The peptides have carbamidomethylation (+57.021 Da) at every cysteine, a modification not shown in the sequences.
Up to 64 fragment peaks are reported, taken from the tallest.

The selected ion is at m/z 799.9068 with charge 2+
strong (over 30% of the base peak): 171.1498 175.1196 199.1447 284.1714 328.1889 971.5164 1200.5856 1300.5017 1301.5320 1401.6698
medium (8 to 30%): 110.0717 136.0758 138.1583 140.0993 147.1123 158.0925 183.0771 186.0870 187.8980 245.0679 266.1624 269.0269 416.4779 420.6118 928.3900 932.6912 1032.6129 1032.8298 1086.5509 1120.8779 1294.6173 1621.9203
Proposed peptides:
* VVEANDSATDVTLHK | 99%
Chemical formula: C67H111N19O26
Calculated monoisotopic mass: 1597.7948 Da
Precursor mass error: +2.7 ppm
Share of listed intensity explained: 49%
Bond coverage: 7 of 14
Residues the ladder does not order: S7-L13
Peak labels: y1 at 147.11, y2 at 284.17, y9 at 971.52, y10 at 1086.55, y11 at 1200.59, b2 at 199.14, b3 at 328.19, y2-18 at 266.16, a2 at 171.15, int AN-28 at 158.09, int AN at 186.09, imm H at 110.07

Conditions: Proteins were cut into peptides with trypsin. Which fragmentation method? HCD.